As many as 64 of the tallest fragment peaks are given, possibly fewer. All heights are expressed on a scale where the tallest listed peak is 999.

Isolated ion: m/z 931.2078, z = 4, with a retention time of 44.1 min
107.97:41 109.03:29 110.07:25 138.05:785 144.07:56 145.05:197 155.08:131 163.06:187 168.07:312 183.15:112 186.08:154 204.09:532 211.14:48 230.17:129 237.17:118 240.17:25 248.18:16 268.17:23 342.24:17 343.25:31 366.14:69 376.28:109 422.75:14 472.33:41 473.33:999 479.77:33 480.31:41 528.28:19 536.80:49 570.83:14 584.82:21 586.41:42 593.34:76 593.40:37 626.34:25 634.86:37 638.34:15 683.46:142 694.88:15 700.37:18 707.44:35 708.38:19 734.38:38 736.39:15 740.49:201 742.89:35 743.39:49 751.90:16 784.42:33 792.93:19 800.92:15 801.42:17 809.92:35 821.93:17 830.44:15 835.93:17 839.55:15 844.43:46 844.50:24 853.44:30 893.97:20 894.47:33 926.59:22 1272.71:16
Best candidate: no reliable match
Measured neutral mass: 3720.802 Da

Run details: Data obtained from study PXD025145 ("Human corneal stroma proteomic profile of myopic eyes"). Source species: Homo sapiens. Experimental condition: run type: fraction series; material: corneal stroma tissue (surgical lenticule); clinical group: myopia; tmt channels: low myopia (3 pools) and high myopia (3 pools); fraction: fraction 11. Protein digestion was performed with trypsin. Spectra were recorded on Q Exactive using HCD fragmentation.